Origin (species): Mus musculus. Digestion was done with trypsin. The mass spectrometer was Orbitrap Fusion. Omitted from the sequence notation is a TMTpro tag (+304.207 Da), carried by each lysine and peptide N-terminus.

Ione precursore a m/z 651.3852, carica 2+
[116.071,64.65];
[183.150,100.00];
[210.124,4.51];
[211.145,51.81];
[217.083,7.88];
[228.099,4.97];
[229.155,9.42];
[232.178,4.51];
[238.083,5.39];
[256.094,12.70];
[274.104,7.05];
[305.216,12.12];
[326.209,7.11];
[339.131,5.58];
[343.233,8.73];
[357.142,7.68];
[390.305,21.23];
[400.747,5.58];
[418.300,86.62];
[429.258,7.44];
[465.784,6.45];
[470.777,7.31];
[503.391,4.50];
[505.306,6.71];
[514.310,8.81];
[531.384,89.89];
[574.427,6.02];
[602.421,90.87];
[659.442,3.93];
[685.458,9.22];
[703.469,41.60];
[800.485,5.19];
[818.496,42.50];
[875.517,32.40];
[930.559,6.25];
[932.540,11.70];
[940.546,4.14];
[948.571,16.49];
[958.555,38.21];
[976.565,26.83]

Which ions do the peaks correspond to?
116.071 (y1), 229.155 (y2), 326.209 (y3), 418.300 (b1), 531.384 (b2), 602.421 (b3), 703.469 (b4), 818.496 (b5), 875.517 (b6), 976.565 (b7), 211.145 (y2-H2O), 685.458 (b4-H2O), 800.485 (b5-H2O), 958.555 (b7-H2O), 390.305 (a1), 503.391 (a2), 574.427 (a3), 948.571 (a7), 217.083 (TN[Deamidated] internal), 256.094 (TN[Deamidated]G-H2O internal), 274.104 (TN[Deamidated]G internal), 305.216 (whole tag)

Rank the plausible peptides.
#1 LLATN[Deamidated]GTPLP (confident)